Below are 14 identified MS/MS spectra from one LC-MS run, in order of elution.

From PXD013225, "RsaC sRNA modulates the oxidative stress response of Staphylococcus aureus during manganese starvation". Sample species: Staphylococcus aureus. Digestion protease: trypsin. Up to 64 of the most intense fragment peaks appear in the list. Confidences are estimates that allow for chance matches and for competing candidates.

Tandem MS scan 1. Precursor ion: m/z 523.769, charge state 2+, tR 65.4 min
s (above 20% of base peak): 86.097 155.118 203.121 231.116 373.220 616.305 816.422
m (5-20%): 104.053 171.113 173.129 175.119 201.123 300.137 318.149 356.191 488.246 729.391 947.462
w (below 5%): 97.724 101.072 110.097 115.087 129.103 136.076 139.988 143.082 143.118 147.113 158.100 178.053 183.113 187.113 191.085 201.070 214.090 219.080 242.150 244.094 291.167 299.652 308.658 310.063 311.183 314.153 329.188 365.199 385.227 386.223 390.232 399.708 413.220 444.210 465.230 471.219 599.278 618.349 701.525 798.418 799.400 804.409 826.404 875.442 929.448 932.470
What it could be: {"VMSLQDPTR": "very strong, 99%"}
Precursor neutral mass: 1045.523 Da
Matched peaks:
203.121 → a2+
816.422 → y7+
373.220 → y3+
616.305 → y5+
231.116 → b2+
86.097 → Imm-L/I
104.053 → Imm-M
488.246 → y4+
729.391 → y6+
947.462 → y8+
173.129 → int(SL-CO)
318.149 → b3+
300.137 → b3-H2O+
175.119 → y1+
201.123 → int(SL)
356.191 → y3-NH3+
599.278 → y5-NH3+
219.080 → int(MS)
242.150 → int(LQ)
183.113 → int(SL-H2O)
191.085 → int(MS-CO)
101.072 → Imm-Q
244.094 → int(QD)
299.652 → y5-H2O++
799.400 → y7-NH3+
929.448 → y8-H2O+
798.418 → y7-H2O+
413.220 → b4-H2O+
201.070 → int(MS-H2O)
471.219 → y4-NH3+
308.658 → y5++
399.708 → y7-H2O++
365.199 → y6++
444.210 → int(SLQD)
465.230 → y8-H2O++

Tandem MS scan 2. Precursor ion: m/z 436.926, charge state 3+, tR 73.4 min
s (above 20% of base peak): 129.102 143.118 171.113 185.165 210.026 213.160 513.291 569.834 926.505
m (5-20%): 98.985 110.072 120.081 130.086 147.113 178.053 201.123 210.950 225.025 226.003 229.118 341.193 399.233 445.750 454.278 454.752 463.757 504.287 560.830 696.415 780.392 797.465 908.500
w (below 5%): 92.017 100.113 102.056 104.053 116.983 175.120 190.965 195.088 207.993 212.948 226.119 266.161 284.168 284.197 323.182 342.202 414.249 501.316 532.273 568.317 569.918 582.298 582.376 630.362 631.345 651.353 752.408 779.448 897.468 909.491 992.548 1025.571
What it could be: {"AVLVETNKLGHK": "very strong, 99%"}
Precursor neutral mass: 1307.756 Da
Matched peaks:
143.118 → a2+
185.165 → int(VL-CO)
171.113 → b2+
569.834 → y10++
926.505 → y8+
513.291 → y9++
213.160 → int(VL)
129.102 → y1-H2O+
797.465 → y7+
454.752 → y8-H2O++
463.757 → y8++
147.113 → y1+
130.086 → y1-NH3+
908.500 → y8-H2O+
504.287 → y9-H2O++
341.193 → y3+
454.278 → y4+
229.118 → int(VE)
560.830 → y10-H2O++
696.415 → y6+
201.123 → int(VE-CO)
399.233 → y7++
110.072 → Imm-H
342.202 → int(LVE)
102.056 → Imm-E
1025.571 → y9+
779.448 → y7-H2O+
582.376 → y5+
284.197 → b3+
284.168 → y2+
195.088 → int(GH)
266.161 → y2-H2O+
323.182 → y3-H2O+

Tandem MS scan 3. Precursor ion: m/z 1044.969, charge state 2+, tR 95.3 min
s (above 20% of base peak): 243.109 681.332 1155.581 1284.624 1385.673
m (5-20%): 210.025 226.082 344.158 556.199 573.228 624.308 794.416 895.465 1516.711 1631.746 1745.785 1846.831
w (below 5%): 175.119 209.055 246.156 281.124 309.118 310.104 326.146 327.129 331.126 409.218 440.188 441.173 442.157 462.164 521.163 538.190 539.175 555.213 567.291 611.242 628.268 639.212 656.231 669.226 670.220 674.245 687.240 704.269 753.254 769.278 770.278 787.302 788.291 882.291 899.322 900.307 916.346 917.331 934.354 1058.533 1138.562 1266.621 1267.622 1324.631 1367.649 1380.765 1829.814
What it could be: {"NQTNDMTEPYTIGGGTYAR": "very strong, 99%"}
Precursor neutral mass: 2087.923 Da
Matched peaks:
1155.581 → y11+
681.332 → y7+
1385.673 → y13+
1284.624 → y12+
243.109 → b2+
1846.831 → y17+
895.465 → y9+
1745.785 → y16+
794.416 → y8+
1516.711 → y14+
226.082 → b2-NH3+
1631.746 → y15+
573.228 → b5+
344.158 → b3+
556.199 → b5-NH3+
624.308 → y6+
175.119 → y1+
331.126 → int(TND)
326.146 → b3-H2O+
1058.533 → y10+
917.331 → b8-NH3+
934.354 → b8+
788.291 → b7-NH3+
327.129 → b3-NH3+
687.240 → b6-NH3+
555.213 → b5-H2O+
916.346 → b8-H2O+
567.291 → y5+
246.156 → y2+
409.218 → y3+
1267.622 → y12-H2O+ isotope
1266.621 → y12-H2O+
787.302 → b7-H2O+
704.269 → b6+
1138.562 → y11-NH3+
440.188 → b4-H2O+
462.164 → int(TNDM)
1829.814 → y17-NH3+
1367.649 → y13-H2O+
441.173 → b4-NH3+

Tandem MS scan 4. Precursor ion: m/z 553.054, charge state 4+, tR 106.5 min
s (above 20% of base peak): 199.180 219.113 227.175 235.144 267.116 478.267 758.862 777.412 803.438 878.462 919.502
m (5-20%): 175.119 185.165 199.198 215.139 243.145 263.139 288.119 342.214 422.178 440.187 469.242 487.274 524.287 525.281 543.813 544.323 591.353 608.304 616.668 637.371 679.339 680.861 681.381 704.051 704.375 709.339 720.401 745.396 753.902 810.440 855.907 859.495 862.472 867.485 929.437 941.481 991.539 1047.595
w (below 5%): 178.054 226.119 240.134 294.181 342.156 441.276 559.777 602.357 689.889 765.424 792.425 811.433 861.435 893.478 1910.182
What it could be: {"VYVNKVEQTTKGPQIYVSR": "very strong, 99%"}
Precursor neutral mass: 2208.187 Da
Matched peaks:
235.144 → a2+
919.502 → y8+
803.438 → y14++
753.902 → y13++
263.139 → b2+
524.287 → y4+
616.668 → y16+++
862.472 → y7+
704.051 → y18+++
745.396 → y13-NH3++
680.861 → y12-NH3++
637.371 → y5+
175.119 → y1+
867.485 → y15++
342.214 → int(VNK)
1047.595 → y9+
765.424 → y6+

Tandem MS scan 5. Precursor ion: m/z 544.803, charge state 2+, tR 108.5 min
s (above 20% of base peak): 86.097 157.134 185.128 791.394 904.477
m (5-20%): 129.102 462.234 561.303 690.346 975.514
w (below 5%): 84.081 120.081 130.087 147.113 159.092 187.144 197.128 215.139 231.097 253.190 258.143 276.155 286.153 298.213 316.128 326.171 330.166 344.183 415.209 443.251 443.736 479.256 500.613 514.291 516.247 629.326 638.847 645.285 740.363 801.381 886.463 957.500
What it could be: {"IALTEVWEK": "very strong, 99%"}
Precursor neutral mass: 1087.591 Da
Matched peaks:
86.097 → Imm-L/I
157.134 → a2+
185.128 → b2+
904.477 → y7+
791.394 → y6+
462.234 → y3+
975.514 → y8+
690.346 → y5+
561.303 → y4+
129.102 → y1-H2O+
84.081 → Imm-K-NH3
147.113 → y1+
276.155 → y2+
215.139 → int(LT)
330.166 → int(TEV)
443.251 → int(LTEV)
187.144 → int(LT-CO)
344.183 → int(LTE)
258.143 → y2-H2O+
443.736 → y7-H2O++
316.128 → int(WE)
231.097 → int(TE)
159.092 → Imm-W
298.213 → b3+
479.256 → y8-H2O++
957.500 → y8-H2O+
886.463 → y7-H2O+
326.171 → int(LTE-H2O)
516.247 → int(TEVW)
130.087 → y1-NH3+
197.128 → int(LT-H2O)
286.153 → int(VW)

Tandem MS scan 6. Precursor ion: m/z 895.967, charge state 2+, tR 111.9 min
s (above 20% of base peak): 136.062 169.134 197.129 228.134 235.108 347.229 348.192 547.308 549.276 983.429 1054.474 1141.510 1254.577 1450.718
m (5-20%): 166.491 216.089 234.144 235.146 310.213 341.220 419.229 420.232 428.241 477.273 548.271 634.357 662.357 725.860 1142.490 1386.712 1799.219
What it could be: {"LNIPVISAGM[Oxidation]DTVTESK": "strong, 90%"}
Precursor neutral mass: 1789.919 Da
Matched peaks:
228.134 → b2+
1450.718 → y14+
1141.510 → y11+
169.134 → int(PV-CO)
983.429 → y9+
1254.577 → y12+
197.129 → int(PV)
1054.474 → y10+
310.213 → int(IPV)
1386.712 → y14-CH4SO+
341.220 → b3+
725.860 → y14++
234.144 → y2+

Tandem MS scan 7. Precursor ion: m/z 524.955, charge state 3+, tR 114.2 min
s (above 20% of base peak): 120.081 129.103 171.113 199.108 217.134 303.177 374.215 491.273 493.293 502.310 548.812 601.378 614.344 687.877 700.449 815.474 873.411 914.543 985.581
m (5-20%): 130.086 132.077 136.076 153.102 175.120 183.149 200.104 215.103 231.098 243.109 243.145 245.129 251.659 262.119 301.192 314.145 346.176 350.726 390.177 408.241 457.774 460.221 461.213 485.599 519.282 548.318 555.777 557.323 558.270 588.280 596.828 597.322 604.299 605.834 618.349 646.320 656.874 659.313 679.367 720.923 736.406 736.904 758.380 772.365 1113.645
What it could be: {"TPFNQAVDVVKAGAR": "very strong, 99%"}
Precursor neutral mass: 1571.843 Da
Matched peaks:
502.310 → y5+
374.215 → y4+
491.273 → y14+++
120.081 → Imm-F
171.113 → a2+
815.474 → y8+
601.378 → y6+
614.344 → y12++
687.877 → y13++
493.293 → y10++
914.543 → y9+
217.134 → int(PF-CO)
548.812 → y11-NH3++
985.581 → y10+
873.411 → b8+
199.108 → b2+
303.177 → y3+
700.449 → y7+
243.109 → int(NQ)
557.323 → y11++
175.120 → y1+
245.129 → int(PF)
408.241 → y8++
314.145 → int(NQA)
251.659 → y5++
659.313 → b6+
350.726 → y7++
301.192 → y6++
605.834 → y12-NH3++
548.318 → y11-H2O++
262.119 → int(FN)
346.176 → b3+
588.280 → b5+
519.282 → prec-NH3+++
243.145 → y5-NH3++
457.774 → y9++
558.270 → int(PFNQA)
460.221 → b4+
215.103 → int(VD)
679.367 → y13-NH3++
390.177 → int(FNQ)
1113.645 → y11+
200.104 → int(QA)
461.213 → int(FNQA)
758.380 → b7+
736.904 → y14++ isotope
736.406 → y14++

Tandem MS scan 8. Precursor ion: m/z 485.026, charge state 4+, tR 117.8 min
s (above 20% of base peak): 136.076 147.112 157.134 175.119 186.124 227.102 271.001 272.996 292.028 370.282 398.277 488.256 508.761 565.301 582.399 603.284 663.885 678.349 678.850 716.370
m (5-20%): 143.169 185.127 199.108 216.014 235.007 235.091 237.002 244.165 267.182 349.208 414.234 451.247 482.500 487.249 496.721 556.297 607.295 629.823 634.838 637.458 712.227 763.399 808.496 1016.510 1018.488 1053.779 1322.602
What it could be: {"AIGKVIPEIDGKLDGGAQR": "very strong, 99%"}
Precursor neutral mass: 1936.075 Da
Matched peaks:
157.134 → a2+
716.370 → y7+
678.850 → y13++ isotope
508.761 → y10++
603.284 → y6+
678.349 → y13++
488.256 → y5+
186.124 → int(GK)
227.102 → int(PE)
565.301 → y11++
582.399 → b6+
398.277 → int(IGKV)
175.119 → y1+
629.823 → y12++
185.127 → b2+
1016.510 → y10+
451.247 → y9++
808.496 → b8+
556.297 → y11-H2O++
414.234 → int(IDGK)
199.108 → int(PE-CO)

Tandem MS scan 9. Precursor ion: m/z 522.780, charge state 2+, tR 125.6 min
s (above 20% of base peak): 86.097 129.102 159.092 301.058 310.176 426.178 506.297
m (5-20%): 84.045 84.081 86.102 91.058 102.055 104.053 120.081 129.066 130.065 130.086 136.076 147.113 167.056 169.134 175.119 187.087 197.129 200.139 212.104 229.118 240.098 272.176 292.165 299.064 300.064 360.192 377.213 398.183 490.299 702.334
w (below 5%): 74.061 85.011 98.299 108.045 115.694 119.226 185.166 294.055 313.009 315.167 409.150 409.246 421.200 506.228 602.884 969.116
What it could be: {"[Gln->pyro-Glu]-QQWIPVYK": "very strong, 99%"}
Precursor neutral mass: 1043.545 Da
Matched peaks:
506.297 → y4+
159.092 → Imm-W
86.097 → Imm-L/I
310.176 → y2+
129.102 → y1-H2O+
426.178 → b3+
240.098 → b2+
197.129 → int(PV)
147.113 → y1+
84.081 → Imm-K-NH3
398.183 → a3+
360.192 → int(PVY)
84.045 → a1+
169.134 → int(PV-CO)
136.076 → Imm-Y
292.165 → y2-H2O+
212.104 → a2+
130.086 → y1-NH3+
409.246 → y3+
409.150 → b3-NH3+

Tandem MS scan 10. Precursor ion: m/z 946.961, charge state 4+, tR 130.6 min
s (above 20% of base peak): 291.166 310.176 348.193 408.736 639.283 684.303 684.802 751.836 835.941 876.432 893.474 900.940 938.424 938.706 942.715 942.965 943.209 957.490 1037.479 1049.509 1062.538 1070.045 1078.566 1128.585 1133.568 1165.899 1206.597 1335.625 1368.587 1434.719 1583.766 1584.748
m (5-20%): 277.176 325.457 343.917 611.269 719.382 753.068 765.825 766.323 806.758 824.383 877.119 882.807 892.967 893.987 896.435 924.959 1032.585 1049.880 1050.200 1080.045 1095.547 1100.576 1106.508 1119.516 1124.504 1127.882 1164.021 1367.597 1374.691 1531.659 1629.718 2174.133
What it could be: {"VSNSNHGQNVSNEYVNKENPDVILAMDRGQAISGK": "very strong, 99%"}
Precursor neutral mass: 3783.815 Da
Matched peaks:
942.965 → prec-NH3++++ isotope
943.209 → prec-NH3++++ 2nd isotope
957.490 → y18++
291.166 → y3+
1078.566 → y20++
942.715 → prec-NH3++++
893.474 → y17++ isotope
938.424 → b9+
835.941 → y16++
1133.568 → y11+
1062.538 → y10+
1037.479 → b10+
408.736 → y8++
684.303 → b13++
1070.045 → y20-NH3++
1049.509 → y29+++
639.283 → b6+
892.967 → y17++
1367.597 → b13+
1124.504 → b11+
1164.021 → b21++
1629.718 → b15+
806.758 → y22+++
1106.508 → b20++
1374.691 → y25++
719.382 → y20+++
1127.882 → b31+++
766.323 → b14++ isotope
611.269 → b12-NH3++
765.825 → b14++

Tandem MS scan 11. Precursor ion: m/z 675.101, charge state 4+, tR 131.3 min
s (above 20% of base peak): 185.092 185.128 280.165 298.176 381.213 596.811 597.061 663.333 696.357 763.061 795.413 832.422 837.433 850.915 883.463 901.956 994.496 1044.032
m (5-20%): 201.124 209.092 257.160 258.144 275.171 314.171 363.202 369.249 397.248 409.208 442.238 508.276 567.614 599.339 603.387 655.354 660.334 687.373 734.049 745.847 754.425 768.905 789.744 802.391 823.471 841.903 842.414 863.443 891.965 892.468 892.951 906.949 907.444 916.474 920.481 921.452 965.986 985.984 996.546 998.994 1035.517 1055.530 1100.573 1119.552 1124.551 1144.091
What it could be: {"ALEPSIVGQEHYEVARDVQSTLQK": "very strong, 99%"}
Precursor neutral mass: 2696.375 Da
Matched peaks:
185.128 → b2+
994.496 → y17++
795.413 → y21+++
696.357 → y18+++
1044.032 → y18++
663.333 → y17+++
597.061 → y21++++ isotope
596.811 → y21++++
763.061 → y20+++
185.092 → int(PS)
298.176 → int(PSI)
837.433 → y14++
901.956 → y15++
280.165 → int(PSI-H2O)
734.049 → y19+++
314.171 → b3+
1144.091 → y20++
768.905 → y13++
1100.573 → y19++
201.124 → int(SI)
258.144 → y2-NH3+
985.984 → y17-NH3++
965.986 → y16++
275.171 → y2+
257.160 → y2-H2O+
892.951 → y15-H2O++
1035.517 → y18-NH3++
442.238 → int(VARD)
687.373 → y12++

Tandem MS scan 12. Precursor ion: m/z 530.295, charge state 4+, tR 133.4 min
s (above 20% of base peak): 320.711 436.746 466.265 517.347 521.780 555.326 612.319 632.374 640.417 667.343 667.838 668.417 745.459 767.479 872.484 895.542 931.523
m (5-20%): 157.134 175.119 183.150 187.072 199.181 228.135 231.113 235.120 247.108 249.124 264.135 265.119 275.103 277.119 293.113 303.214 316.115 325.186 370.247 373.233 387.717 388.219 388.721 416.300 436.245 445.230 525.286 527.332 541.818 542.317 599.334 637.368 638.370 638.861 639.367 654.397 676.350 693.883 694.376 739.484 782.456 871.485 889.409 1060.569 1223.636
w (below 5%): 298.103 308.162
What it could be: {"IIRDGIVQYEGELDTLKR": "very strong, 99%"}
Precursor neutral mass: 2117.151 Da
Matched peaks:
668.417 → b6+
931.523 → y8+
667.838 → y11-NH3++
767.479 → b7+
612.319 → y10++
632.374 → y5+
640.417 → a6+
466.265 → y8++
745.459 → y6+
555.326 → b5+
521.780 → y9-H2O++
667.343 → y11-H2O++
517.347 → y4+
895.542 → b8+
265.119 → int(YE-CO)
1060.569 → y9+
175.119 → y1+
228.135 → int(VQ)
739.484 → a7+
293.113 → int(YE)
303.214 → y2+
373.233 → y6++
187.072 → int(EG)
275.103 → int(YE-H2O)
199.181 → a2+
676.350 → y11++
416.300 → y3+
527.332 → a5+
1223.636 → y10+
316.115 → int(EGE)
298.103 → int(EGE-H2O)

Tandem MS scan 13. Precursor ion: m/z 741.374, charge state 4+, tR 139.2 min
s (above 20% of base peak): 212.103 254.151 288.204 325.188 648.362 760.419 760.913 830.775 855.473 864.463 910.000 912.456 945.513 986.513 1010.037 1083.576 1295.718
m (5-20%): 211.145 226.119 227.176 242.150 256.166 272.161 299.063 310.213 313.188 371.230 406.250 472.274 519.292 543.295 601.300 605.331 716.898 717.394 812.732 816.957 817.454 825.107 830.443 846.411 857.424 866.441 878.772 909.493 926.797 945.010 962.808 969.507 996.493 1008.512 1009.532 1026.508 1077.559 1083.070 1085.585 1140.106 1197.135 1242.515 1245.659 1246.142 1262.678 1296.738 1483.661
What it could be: {"ALAGLTGLDTHQADDGMPLVMLHTTDLR": "strong, 90%"}
Precursor neutral mass: 2961.467 Da
Matched peaks:
288.204 → y2+
254.151 → int(GLT-H2O)
986.513 → y8+
855.473 → y7+
648.362 → y11++
1295.718 → y11+
313.188 → b4+
1085.585 → y9+
857.424 → y15++
605.331 → y5+
272.161 → int(GLT)
242.150 → int(LAG)
846.411 → y23+++
256.166 → b3+
310.213 → int(PLV)
812.732 → y22+++
926.797 → y26+++
543.295 → y9++

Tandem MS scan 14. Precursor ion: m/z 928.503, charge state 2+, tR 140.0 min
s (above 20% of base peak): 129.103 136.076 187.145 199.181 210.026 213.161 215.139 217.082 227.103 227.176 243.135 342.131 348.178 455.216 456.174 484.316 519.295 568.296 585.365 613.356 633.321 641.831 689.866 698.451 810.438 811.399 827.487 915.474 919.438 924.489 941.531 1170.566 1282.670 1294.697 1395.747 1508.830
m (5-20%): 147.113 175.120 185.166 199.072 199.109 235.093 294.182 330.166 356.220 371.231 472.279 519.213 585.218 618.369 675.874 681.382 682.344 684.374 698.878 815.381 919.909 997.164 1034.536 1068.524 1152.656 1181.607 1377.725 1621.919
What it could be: {"TIKELIENPEDLLLES": "very strong, 99%"}
Precursor neutral mass: 1854.991 Da
Matched peaks:
641.831 → b11++
243.135 → int(EL)
217.082 → y2-H2O+
342.131 → int(PED)
941.531 → b8+
1395.747 → b12+
215.139 → b2+
1282.670 → b11+
1508.830 → b13+
698.451 → b6+
585.365 → b5+
227.176 → int(LI)
827.487 → b7+
227.103 → int(PE)
187.145 → a2+
348.178 → y3+
484.316 → int(IKEL)
633.321 → b11-NH3++
915.474 → y8+
455.216 → int(PEDL)
456.174 → int(NPED)
199.181 → int(LI-CO)
689.866 → b12-NH3++
235.093 → y2+
472.279 → b4+
199.109 → int(PE-CO)
1377.725 → b12-H2O+
681.382 → int(PEDLLL)
371.231 → int(IKE)
356.220 → int(ELI)
330.166 → y3-H2O+
1621.919 → b14+